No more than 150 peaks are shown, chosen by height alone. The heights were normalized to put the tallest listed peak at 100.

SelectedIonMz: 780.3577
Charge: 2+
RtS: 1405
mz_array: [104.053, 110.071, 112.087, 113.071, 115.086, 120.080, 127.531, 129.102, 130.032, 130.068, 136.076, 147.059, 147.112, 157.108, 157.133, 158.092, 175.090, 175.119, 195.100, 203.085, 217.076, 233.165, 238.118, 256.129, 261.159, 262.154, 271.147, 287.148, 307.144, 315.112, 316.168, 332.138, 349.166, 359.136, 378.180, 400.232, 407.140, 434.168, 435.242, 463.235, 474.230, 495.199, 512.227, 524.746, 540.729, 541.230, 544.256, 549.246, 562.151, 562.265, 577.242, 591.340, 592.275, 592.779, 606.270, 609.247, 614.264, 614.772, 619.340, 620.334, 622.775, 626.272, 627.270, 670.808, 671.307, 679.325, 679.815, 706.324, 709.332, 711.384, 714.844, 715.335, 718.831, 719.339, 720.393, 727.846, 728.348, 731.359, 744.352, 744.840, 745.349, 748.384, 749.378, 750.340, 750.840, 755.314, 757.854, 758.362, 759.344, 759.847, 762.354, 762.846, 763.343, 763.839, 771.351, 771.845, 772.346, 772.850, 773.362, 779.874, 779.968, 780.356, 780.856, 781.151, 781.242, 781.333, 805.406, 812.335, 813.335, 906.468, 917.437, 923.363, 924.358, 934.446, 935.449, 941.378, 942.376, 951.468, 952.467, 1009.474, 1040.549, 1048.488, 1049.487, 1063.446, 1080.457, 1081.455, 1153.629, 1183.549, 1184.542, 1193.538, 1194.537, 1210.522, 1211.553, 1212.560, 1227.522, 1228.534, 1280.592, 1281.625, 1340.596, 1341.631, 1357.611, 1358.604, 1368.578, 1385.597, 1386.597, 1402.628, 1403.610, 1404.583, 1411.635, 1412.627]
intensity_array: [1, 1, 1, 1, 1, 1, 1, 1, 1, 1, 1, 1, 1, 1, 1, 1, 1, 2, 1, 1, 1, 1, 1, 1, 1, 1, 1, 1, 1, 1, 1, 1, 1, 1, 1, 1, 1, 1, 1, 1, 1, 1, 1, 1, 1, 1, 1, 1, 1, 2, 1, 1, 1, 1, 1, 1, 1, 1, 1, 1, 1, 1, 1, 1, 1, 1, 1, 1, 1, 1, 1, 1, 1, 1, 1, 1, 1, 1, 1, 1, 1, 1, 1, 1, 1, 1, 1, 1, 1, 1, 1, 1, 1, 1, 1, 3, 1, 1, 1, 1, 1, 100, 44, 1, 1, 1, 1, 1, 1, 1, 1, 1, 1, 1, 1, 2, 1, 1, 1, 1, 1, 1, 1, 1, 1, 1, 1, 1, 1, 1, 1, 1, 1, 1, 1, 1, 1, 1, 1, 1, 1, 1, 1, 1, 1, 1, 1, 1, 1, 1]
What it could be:
* MALFREGENYC(+71.04)R (0.90)
Modifications: propionamide on C11
Mass error: -0.8 ppm
Share of listed intensity explained: 91%
Bonds covered: 11 of 11
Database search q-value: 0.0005
Protein: Tetratricopeptide TPR_2 repeat protein (Amuc_0544, B2UP12)
Organism: Akkermansia muciniphila
Residues the ladder does not order: none
Labelled peaks: prec^2 (780.356), prec^2 iso1 (780.856), prec-NH3^2 (771.845), y7 (941.378), y1 (175.119), y6 (812.335), b2 (203.085), y9-NH3 (1227.522), y4 (626.272), b8 (934.446), y8-NH3 (1080.457), b10 (1211.553), prec-H2O^2 (771.351), prec-NH3^2 iso1 (772.346), b9 (1048.488), b3 (316.168), y2-NH3 (332.138), b11 (1385.597), a10 (1183.549), b6 (748.384), a2 (175.090), b5 (619.340), y10-NH3 (1340.596), y9-NH3 iso1 (1228.534), a11 (1357.611), Imm-M (104.053), b10 iso1 (1212.560), a10 iso1 (1184.542), y7 iso1 (942.376), y10-NH3^2 (670.808), b8 iso1 (935.449), Imm-Y (136.076), y8-NH3 iso1 (1081.455), y9^2 (622.775), b11 iso1 (1386.597), y6 iso1 (813.335), y10^2 (679.325), y3 (512.227), b9 iso1 (1049.487), Imm-R-NH3 (112.087), y11-NH3 (1411.635), y2 (349.166), y4-NH3 (609.247), Imm-F (120.080), y8^2 (549.246), y9-NH3^2 (614.264), internal LF-CO (233.165), prec-NH3^2 iso2 (772.850), y1-NH3 (158.092), y7-H2O (923.363), y4 iso1 (627.270), y5 (755.314), a11 iso1 (1358.604), y3-NH3 (495.199), y8-NH3^2 (540.729), a4 (435.242), b7 (805.406), y11-NH3 iso1 (1412.627), b9^2 (524.746), b10^2 (606.270), y11^2 (714.844), internal LF (261.159), y10-NH3^2 iso1 (671.307), y11-NH3^2 (706.324), b10-H2O (1193.538), a5 (591.340), b6-NH3 (731.359), b4 (463.235), y8-NH3^2 iso1 (541.230), b10-H2O iso1 (1194.537), b11-NH3 (1368.578), y1-H2O (157.108)

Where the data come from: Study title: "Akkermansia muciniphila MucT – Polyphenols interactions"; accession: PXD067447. organism=Akkermansia muciniphila ATCC BAA-835. Sample details: strain: MucT (ATCC BAA-835); material: cells; medium: basal medium; treatment: vehicle control; time: 21 h. For digestion, trypsin was used. Instrument = Orbitrap Exploris 480; fragmentation = HCD.